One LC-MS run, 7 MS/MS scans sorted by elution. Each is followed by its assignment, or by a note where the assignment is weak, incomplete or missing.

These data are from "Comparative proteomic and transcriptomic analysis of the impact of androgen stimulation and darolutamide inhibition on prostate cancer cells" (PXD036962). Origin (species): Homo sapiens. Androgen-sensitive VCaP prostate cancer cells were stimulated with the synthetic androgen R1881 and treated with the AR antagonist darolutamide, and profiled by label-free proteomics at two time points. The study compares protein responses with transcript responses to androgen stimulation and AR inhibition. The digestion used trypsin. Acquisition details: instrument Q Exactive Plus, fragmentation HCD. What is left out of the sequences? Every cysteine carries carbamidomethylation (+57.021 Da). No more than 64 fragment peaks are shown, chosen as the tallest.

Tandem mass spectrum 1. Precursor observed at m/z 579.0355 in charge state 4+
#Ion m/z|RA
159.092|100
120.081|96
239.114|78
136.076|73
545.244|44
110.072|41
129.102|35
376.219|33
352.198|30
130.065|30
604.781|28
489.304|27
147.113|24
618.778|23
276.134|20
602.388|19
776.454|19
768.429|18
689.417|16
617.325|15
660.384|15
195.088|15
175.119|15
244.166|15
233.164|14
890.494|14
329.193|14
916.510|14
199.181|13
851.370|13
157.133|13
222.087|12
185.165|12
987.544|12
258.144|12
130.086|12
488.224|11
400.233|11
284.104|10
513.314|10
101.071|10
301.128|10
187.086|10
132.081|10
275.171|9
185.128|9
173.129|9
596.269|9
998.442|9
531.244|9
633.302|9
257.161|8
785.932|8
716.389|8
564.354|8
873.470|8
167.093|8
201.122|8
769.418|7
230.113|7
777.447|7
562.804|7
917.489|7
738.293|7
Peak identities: 147.113 (y1), 275.171 (y2), 376.219 (y3), 489.304 (y4), 602.388 (y5), 689.417 (y6), 776.454 (y7), 890.494 (y8), 239.114 (b2), 352.198 (b3), 488.224 (b9^2+), 545.244 (b10^2+), 618.778 (b11^2+), 129.102 (y1-H2O), 130.086 (y1-NH3), 257.161 (y2-H2O), 258.144 (y2-NH3), 873.470 (y8-NH3), 167.093 (int HG-CO), 173.129 (int IS-CO), 195.088 (int HG), 201.122 (int IS), 230.113 (int TQ), 301.128 (int WN), 101.071 (imm. Q), 110.072 (imm. H), 120.081 (imm. F), 159.092 (imm. W)
Putative peptide: THISNNHGNNFWNSSLLTQK with an M+1 precursor
Confidence in the match: firm, 99%
PTMs: none; Taxon: Homo sapiens

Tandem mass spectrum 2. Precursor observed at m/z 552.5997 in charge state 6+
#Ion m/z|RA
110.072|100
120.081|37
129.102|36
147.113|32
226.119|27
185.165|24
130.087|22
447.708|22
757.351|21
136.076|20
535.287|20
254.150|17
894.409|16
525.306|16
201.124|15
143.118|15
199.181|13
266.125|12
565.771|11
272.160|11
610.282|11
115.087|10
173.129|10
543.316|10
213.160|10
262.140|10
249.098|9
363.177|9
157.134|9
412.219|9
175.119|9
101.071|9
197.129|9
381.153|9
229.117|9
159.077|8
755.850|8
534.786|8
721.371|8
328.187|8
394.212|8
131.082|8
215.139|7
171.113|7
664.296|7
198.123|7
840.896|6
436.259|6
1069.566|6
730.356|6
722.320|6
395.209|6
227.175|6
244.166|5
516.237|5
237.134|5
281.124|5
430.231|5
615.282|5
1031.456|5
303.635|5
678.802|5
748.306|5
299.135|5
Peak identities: 147.113 (y1), 262.140 (y2), 610.282 (y5), 757.351 (y6), 894.409 (y7), 447.708 (y7^2+), 1031.456 (y8), 516.237 (y8^2+), 565.771 (y9^2+), 755.850 (y12^2+), 840.896 (y14^2+), 615.282 (y15^3+), 664.296 (y16^3+), 159.077 (b2), 272.160 (b3), 543.316 (b6), 129.102 (y1-H2O), 130.087 (y1-NH3), 678.802 (y11-NH3^2+), 254.150 (b3-H2O), 525.306 (b6-H2O), 131.082 (a2), 244.166 (a3), 143.118 (int GL-CO), 171.113 (int GL), 173.129 (int SL-CO), 197.129 (int LT-H2O), 198.123 (int PQ-CO), 199.181 (int LL-CO), 201.124 (int SL), 215.139 (int LT), 226.119 (int PQ), 227.175 (int LL), 237.134 (int VH), 266.125 (int QH), 363.177 (int PQH), 381.153 (int HQN[Deamidated]), 101.071 (imm. Q), 110.072 (imm. H), 120.081 (imm. F), 136.076 (imm. Y)
Putative peptide: ASLLTGLPQHQN[Deamidated]GM[Oxidation]YGLHQDVHHFNSFDK with an M+2 precursor
Confidence in the match: fair, 80%
Other contenders: something else (speculative, 20%)

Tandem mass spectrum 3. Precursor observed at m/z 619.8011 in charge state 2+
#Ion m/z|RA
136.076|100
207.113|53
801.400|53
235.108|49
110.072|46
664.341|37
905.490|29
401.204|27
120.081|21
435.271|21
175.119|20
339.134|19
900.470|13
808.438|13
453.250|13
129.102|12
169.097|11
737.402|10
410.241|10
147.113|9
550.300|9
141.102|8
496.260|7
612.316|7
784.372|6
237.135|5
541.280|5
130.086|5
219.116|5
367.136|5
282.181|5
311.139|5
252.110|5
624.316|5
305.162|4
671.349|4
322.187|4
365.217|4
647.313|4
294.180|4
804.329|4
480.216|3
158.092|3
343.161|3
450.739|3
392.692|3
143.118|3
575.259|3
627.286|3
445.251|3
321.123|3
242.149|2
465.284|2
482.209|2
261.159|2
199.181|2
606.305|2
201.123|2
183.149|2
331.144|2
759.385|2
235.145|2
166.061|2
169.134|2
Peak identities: 175.119 (y1), 322.187 (y2), 435.271 (y3), 550.300 (y4), 664.341 (y5), 801.400 (y6), 401.204 (y6^2+), 900.470 (y7), 450.739 (y7^2+), 339.134 (b2), 575.259 (b4), 804.329 (b6), 158.092 (y1-NH3), 305.162 (y2-NH3), 647.313 (y5-NH3), 784.372 (y6-NH3), 392.692 (y6-NH3^2+), 321.123 (b2-H2O), 311.139 (a2), 237.135 (int VH), 252.110 (int HN), 261.159 (int IF), 343.161 (int NDI), 367.136 (int HND), 110.072 (imm. H), 120.081 (imm. F), 136.076 (imm. Y)
Putative peptide: [Formyl]-FYVHNDIFR
Confidence in the match: fair, 80%
Other contenders: something else (speculative, 20%)

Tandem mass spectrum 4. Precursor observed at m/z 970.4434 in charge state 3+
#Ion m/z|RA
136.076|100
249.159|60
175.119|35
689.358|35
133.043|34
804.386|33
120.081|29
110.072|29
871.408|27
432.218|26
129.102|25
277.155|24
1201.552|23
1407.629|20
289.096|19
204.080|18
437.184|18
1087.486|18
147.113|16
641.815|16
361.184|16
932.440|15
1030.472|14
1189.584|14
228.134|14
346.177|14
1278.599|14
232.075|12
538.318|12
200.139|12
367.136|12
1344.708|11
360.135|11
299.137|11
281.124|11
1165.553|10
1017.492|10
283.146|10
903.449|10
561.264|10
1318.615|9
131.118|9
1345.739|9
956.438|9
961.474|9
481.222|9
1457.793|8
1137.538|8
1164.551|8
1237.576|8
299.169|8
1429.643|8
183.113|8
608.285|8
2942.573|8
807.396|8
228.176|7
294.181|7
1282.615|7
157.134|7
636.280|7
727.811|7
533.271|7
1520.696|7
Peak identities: 175.119 (y1), 361.184 (y3), 432.218 (y4), 561.264 (y5), 689.358 (y6), 804.386 (y7), 903.449 (y8), 1017.492 (y9), 1164.551 (y10), 1278.599 (y11), 1407.629 (y12), 1030.472 (y17^2+), 1137.538 (y19^2+), 1201.552 (y21^2+), 277.155 (b2), 437.184 (b3), 636.280 (b6), 249.159 (a2), 608.285 (a6), 200.139 (int NL-CO), 204.080 (int CA-CO), 228.134 (int NL), 232.075 (int CA), 289.096 (int CAG), 299.169 (int AGAV), 360.135 (int CAGA), 120.081 (imm. F), 133.043 (imm. C(cam)), 136.076 (imm. Y), 1165.553 (y10 isotope)
Putative peptide: YLCAGAVDFYN[Deamidated]NLENFNVDKEAGER
Confidence in the match: tentative, 40%
Other contenders: YLCAGAVDFYNN[Deamidated]LENFNVDKEAGER (speculative, 30%); YLCAGAVDFYNNLENFNVDKEAGER with an M+1 precursor (speculative, 10%); something else (speculative, 20%)
Taxon: Homo sapiens

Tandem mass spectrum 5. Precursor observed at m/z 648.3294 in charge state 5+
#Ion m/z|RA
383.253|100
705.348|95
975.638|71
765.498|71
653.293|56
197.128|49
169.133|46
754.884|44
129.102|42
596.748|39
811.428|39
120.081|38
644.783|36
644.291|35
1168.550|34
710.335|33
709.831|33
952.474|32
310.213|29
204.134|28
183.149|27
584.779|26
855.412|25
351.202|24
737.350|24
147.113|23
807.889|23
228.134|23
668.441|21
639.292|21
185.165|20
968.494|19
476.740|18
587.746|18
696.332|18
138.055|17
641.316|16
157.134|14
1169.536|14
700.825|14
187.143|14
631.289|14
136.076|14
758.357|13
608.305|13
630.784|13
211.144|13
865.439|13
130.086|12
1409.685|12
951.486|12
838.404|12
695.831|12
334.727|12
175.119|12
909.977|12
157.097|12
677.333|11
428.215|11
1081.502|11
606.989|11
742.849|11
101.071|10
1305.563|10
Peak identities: 147.113 (y1), 204.134 (y2), 351.202 (y3), 608.305 (y5), 737.350 (y6), 865.439 (y7), 952.474 (y8), 476.740 (y8^2+), 1081.502 (y9), 1168.550 (y10), 584.779 (y10^2+), 641.316 (y11^2+), 1409.685 (y13), 705.348 (y13^2+), 754.884 (y14^2+), 811.428 (y15^2+), 596.748 (b10^2+), 1305.563 (b11), 653.293 (b11^2+), 709.831 (b12^2+), 758.357 (b13^2+), 807.889 (b14^2+), 129.102 (y1-H2O), 130.086 (y1-NH3), 696.332 (y13-H2O^2+), 587.746 (b10-H2O^2+), 644.291 (b11-H2O^2+), 644.783 (b11-NH3^2+), 700.825 (b12-H2O^2+), 157.097 (int VG), 169.133 (int PV-CO), 183.149 (int IP-CO), 197.128 (int PV), 211.144 (int IP), 228.134 (int VGA), 310.213 (int IPV), 101.071 (imm. Q), 120.081 (imm. F), 710.335 (b12^2+ isotope)
Putative peptide: AM[Oxidation]ESHKDEFTIIPVLVGALSESKEQEFGK with an M+2 precursor
Confidence in the match: firm, 98%
PTMs: oxidation on M2; Taxon: Homo sapiens

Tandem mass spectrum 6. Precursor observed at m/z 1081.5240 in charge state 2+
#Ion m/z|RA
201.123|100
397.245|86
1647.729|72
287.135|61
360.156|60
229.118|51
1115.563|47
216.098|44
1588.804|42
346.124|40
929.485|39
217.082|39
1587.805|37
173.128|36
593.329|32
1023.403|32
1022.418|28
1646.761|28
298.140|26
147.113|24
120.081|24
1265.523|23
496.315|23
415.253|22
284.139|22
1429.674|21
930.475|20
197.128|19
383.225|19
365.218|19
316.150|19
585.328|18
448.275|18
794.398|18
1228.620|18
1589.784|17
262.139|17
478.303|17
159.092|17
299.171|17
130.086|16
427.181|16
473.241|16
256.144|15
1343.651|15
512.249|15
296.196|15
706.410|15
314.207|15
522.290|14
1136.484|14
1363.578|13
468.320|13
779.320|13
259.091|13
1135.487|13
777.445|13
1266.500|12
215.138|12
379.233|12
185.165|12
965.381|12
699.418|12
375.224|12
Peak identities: 147.113 (y1), 448.275 (y4), 585.328 (y5), 929.485 (y8), 1115.563 (y9), 1343.651 (y11), 1587.805 (y13), 794.398 (y13^2+), 229.118 (b2), 316.150 (b3), 130.086 (y1-NH3), 298.140 (b3-H2O), 427.181 (b4-H2O), 201.123 (a2), 346.124 (int SEE), 360.156 (int PFD), 473.241 (int PFDI), 120.081 (imm. F), 159.092 (imm. W), 1588.804 (y13 isotope)
Putative peptide: DLSEEPFDIWGTWHSTLK with an M+1 precursor
Confidence in the match: good, 90%
PTMs: none; Taxon: Homo sapiens

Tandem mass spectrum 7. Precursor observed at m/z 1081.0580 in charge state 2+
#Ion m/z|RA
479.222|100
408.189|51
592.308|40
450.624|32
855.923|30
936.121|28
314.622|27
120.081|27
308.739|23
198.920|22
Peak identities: no ion series assigned
Putative peptide: unknown